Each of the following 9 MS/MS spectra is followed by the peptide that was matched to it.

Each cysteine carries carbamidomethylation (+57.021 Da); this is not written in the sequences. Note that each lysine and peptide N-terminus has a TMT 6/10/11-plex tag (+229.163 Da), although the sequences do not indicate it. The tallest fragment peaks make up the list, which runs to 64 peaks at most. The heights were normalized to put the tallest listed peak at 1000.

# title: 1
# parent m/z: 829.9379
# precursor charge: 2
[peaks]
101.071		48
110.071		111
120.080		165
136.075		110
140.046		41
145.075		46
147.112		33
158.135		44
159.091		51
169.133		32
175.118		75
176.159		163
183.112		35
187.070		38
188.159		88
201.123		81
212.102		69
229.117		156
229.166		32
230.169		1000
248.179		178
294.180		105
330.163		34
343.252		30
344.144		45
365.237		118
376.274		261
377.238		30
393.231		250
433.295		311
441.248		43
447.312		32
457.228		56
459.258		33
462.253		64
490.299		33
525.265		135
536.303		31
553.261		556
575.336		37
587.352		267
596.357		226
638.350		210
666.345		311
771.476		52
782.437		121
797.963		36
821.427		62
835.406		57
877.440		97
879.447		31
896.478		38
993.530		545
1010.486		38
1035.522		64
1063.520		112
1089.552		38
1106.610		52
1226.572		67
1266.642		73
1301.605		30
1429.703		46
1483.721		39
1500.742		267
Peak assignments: y1 (376.274) | y2 (433.295) | y3 (596.357) | y4 (782.437) | y5 (896.478) | y6 (993.530) | y7 (1106.610) | y8 (1266.642) | b1 (393.231) | b2 (553.261) | b3 (666.345) | b5 (877.440) | b6 (1063.520) | b7 (1226.572) | y5-NH3 (879.447) | a1 (365.237) | a2 (525.265) | a3 (638.350) | a6 (1035.522) | precursor-NH3(2+) (821.427) | int(PN) (212.102) | imm Y (136.075) | imm W (159.091) | tag ion (230.169)
Ranked matches:
- YCLPNWYGK (99%)
Cleavages seen: 8 of 8

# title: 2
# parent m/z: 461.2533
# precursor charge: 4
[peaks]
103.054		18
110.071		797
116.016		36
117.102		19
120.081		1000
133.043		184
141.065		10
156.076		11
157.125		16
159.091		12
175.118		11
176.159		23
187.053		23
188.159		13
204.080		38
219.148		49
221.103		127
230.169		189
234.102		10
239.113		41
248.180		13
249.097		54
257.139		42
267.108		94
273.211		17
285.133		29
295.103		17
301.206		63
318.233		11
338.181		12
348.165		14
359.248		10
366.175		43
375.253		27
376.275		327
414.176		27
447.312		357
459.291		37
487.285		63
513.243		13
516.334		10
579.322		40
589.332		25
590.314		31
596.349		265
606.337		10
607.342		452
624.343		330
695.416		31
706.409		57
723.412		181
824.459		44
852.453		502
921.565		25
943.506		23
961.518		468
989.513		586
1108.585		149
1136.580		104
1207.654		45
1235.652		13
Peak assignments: y1 (376.275) | y2 (447.312) | y3 (607.342) | y4 (706.409) | b1 (301.206) | b2 (487.285) | b3 (624.343) | b4 (723.412) | b5 (852.453) | b6 (989.513) | b7 (1136.580) | b8 (1235.652) | y1-NH3 (359.248) | y3-H2O (589.332) | y3-NH3 (590.314) | b3-H2O (606.337) | a1 (273.211) | a2 (459.291) | a3 (596.349) | a4 (695.416) | a5 (824.459) | a6 (961.518) | a7 (1108.585) | a8 (1207.654) | int(EH-CO) (239.113) | int(EH-H2O) (249.097) | int(HF-CO) (257.139) | int(EH) (267.108) | int(HF) (285.133) | int(HVE-H2O) (348.165) | int(HVE) (366.175) | int(EHF) (414.176) | int(VEHF) (513.243) | imm H (110.071) | imm F (120.081) | imm C(cam) (133.043) | imm W (159.091) | tag ion (230.169)
Ranked matches:
- AWHVEHFVCAK (99%)
Cleavages seen: 10 of 10

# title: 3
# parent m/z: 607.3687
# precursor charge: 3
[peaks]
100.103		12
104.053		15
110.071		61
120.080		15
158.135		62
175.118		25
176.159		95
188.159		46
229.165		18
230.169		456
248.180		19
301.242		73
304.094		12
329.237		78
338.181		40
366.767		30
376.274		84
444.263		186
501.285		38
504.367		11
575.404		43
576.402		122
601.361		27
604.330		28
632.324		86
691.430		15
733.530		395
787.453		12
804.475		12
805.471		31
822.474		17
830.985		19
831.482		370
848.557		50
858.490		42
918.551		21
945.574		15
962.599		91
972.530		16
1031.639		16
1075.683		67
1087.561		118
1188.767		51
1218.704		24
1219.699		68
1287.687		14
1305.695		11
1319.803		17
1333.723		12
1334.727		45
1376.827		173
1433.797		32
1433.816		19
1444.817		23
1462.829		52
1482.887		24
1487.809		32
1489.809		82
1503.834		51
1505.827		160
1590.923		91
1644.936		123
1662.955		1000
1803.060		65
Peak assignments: y1 (376.274) | y2 (733.530) | y3 (848.557) | y4 (962.599) | y5 (1075.683) | y6 (1188.767) | y7 (1319.803) | y8 (1376.827) | b1 (329.237) | b2 (444.263) | b3 (501.285) | b4 (632.324) | b6 (858.490) | b7 (972.530) | b8 (1087.561) | b9 (1444.817) | y4-NH3 (945.574) | a1 (301.242) | a4 (604.330) | precursor-H2O(3+) (601.361) | int(DGM) (304.094) | imm M (104.053) | tag ion (230.169)
Ranked matches:
- VDGMLLNDKK (99%)
Cleavages seen: 9 of 9

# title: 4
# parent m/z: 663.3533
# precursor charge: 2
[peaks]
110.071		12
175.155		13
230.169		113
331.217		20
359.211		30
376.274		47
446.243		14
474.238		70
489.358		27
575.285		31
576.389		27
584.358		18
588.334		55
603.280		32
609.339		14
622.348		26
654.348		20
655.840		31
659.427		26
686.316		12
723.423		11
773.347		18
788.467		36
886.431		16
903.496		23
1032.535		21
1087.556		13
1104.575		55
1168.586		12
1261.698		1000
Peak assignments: y1 (376.274) | y2 (489.358) | y3 (576.389) | y4 (723.423) | b1 (359.211) | b2 (474.238) | b3 (603.280) | y4-CH4SO (659.427) | y5-CH4SO (788.467) | y6-CH4SO (903.496) | b4-CH4SO (686.316) | b5-CH4SO (773.347) | b6-CH4SO (886.431) | a1 (331.217) | a2 (446.243) | a3 (575.285) | precursor-H2O(2+) (654.348) | tag ion (230.169)
Ranked matches:
- EDEM[+15.9949]SLK (99%)
Cleavages seen: 6 of 6

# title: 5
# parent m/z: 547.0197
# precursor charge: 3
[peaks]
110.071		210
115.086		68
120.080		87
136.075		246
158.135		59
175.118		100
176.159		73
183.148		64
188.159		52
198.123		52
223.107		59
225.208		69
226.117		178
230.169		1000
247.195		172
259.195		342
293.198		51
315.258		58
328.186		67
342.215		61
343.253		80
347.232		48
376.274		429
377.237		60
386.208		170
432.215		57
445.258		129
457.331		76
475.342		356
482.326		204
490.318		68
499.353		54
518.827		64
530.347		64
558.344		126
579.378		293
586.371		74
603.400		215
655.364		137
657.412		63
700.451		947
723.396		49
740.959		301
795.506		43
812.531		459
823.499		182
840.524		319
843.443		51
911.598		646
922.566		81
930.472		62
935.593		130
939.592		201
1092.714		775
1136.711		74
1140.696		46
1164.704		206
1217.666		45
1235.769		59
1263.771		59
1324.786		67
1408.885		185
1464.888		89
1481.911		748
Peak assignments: y1 (376.274) | y2 (475.342) | y3 (603.400) | y4 (700.451) | y8 (1140.696) | b1 (343.253) | b2 (499.353) | b4(2+) (347.232) | b5 (840.524) | b6 (939.592) | b7(2+) (518.827) | b8 (1164.704) | b9 (1263.771) | y2-H2O (457.331) | y3-NH3 (586.371) | y4-NH3(2+) (342.215) | b2-NH3 (482.326) | b3-NH3 (579.378) | b5-NH3 (823.499) | b6-NH3 (922.566) | a1 (315.258) | a5 (812.531) | a6 (911.598) | a8 (1136.711) | a9 (1235.769) | imm F (120.080) | tag ion (230.169)
Ranked matches:
- IRPPFVPQVK (99%)
Cleavages seen: 8 of 9

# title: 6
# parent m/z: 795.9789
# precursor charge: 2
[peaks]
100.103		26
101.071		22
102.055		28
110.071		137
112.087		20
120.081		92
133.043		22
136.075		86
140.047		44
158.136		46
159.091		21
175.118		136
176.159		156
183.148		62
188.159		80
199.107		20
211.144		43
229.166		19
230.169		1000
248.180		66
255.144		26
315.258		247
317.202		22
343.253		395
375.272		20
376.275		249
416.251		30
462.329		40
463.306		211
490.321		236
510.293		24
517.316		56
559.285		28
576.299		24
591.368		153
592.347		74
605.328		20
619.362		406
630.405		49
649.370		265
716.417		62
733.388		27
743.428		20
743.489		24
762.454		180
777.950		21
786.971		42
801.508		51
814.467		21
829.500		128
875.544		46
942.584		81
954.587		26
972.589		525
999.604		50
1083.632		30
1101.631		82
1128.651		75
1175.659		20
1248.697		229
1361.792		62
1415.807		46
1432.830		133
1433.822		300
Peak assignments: y1 (376.275) | y2 (463.306) | y3 (592.347) | y4 (649.370) | y5 (762.454) | y6 (875.544) | y7 (972.589) | y8 (1101.631) | y9 (1248.697) | b1 (343.253) | b2 (490.321) | b3 (619.362) | b4 (716.417) | b5 (829.500) | b6 (942.584) | b7 (999.604) | b8 (1128.651) | y7-H2O (954.587) | a1 (315.258) | a2 (462.329) | a3 (591.368) | a5 (801.508) | precursor-H2O(2+) (786.971) | int(PI-CO) (183.148) | int(PI) (211.144) | int(PILGE) (510.293) | imm E (102.055) | imm F (120.081) | tag ion (230.169)
Ranked matches:
- IFEPILGESK (99%)
Cleavages seen: 9 of 9

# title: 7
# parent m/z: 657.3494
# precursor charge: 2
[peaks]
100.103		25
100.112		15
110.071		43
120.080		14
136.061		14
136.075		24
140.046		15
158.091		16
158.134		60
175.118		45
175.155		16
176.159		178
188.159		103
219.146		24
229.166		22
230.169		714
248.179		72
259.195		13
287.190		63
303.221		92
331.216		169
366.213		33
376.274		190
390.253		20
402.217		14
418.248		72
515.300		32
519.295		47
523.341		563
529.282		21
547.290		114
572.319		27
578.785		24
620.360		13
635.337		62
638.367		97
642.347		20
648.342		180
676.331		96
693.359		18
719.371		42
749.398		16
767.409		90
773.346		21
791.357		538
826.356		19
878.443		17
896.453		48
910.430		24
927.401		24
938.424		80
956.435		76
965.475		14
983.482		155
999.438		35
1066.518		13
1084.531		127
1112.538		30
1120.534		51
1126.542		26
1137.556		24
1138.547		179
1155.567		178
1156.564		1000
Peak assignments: y1 (376.274) | y2 (523.341) | y3 (638.367) | y4 (767.409) | y5 (896.453) | y6 (983.482) | b1 (331.216) | b2 (418.248) | b3 (547.290) | b4 (676.331) | b5 (791.357) | b6 (938.424) | y3-H2O (620.360) | y4-H2O (749.398) | y5-H2O (878.443) | y6-H2O (965.475) | b3-H2O (529.282) | b5-H2O (773.346) | a1 (303.221) | a2 (390.253) | a3 (519.295) | a6 (910.430) | precursor-H2O(2+) (648.342) | imm F (120.080) | tag ion (230.169)
Ranked matches:
- TSEEDFK (99%)
Cleavages seen: 6 of 6

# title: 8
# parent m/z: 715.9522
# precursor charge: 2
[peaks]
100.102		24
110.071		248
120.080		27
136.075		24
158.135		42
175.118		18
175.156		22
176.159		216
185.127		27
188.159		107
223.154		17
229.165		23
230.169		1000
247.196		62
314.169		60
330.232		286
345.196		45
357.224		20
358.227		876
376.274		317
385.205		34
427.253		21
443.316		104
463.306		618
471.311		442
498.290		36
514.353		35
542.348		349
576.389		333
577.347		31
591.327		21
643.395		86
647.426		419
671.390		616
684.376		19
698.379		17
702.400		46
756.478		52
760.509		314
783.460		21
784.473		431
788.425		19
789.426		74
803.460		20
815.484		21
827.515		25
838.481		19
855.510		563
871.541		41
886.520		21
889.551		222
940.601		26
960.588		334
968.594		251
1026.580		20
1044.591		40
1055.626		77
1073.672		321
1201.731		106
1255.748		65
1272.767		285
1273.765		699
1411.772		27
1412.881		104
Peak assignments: y1 (376.274) | y2 (463.306) | y3 (576.389) | y4 (647.426) | y5 (760.509) | y6 (889.551) | y7 (960.588) | y8 (1073.672) | b1 (358.227) | b2 (471.311) | b3 (542.348) | b4 (671.390) | b5 (784.473) | b6 (855.510) | b7 (968.594) | b8 (1055.626) | y6-H2O (871.541) | b6-NH3 (838.481) | a1 (330.232) | a2 (443.316) | a3 (514.353) | a4 (643.395) | a5 (756.478) | a6 (827.515) | a7 (940.601) | int(LA) (185.127) | int(LAE) (314.169) | int(AELA) (385.205) | int(LAEL) (427.253) | tag ion (230.169)
Ranked matches:
- QLAELAISK (99%)
Cleavages seen: 8 of 8

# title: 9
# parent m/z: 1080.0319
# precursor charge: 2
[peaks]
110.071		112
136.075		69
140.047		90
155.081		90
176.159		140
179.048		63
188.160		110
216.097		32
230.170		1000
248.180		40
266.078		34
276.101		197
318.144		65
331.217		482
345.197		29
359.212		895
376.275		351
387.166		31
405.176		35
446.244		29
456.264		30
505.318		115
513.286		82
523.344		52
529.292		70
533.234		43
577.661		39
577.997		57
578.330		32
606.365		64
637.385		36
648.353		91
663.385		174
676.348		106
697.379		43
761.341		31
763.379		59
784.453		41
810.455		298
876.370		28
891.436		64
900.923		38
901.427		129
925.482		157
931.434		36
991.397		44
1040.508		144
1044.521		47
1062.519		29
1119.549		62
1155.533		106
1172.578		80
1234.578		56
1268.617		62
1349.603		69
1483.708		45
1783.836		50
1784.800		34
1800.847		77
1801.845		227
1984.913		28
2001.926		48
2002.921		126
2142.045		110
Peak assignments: y1 (376.275) | y2 (505.318) | y3 (606.365) | y4 (663.385) | y5 (810.455) | y6 (925.482) | y7 (1040.508) | y8 (1155.533) | y9 (1268.617) | y11 (1483.708) | y14 (1800.847) | y14(2+) (900.923) | b1 (359.212) | b2 (456.264) | b3 (513.286) | b4 (676.348) | b5 (763.379) | b6 (891.436) | b8 (1119.549) | b9 (1234.578) | b10 (1349.603) | a1 (331.217) | a4 (648.353) | int(PG) (155.081) | int(SQ) (216.097) | int(PGY) (318.144) | int(PGYS) (405.176) | int(PGYSQ) (533.234) | imm Y (136.075) | tag ion (230.170)
Ranked matches:
- EPGYSQLDDDFGTEK (99%)
Cleavages seen: 14 of 14

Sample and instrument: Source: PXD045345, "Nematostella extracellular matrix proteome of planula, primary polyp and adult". The sample under study is from Nematostella vectensis. Enzymatic digestion was performed using trypsin. Mass spectrometer: Q Exactive.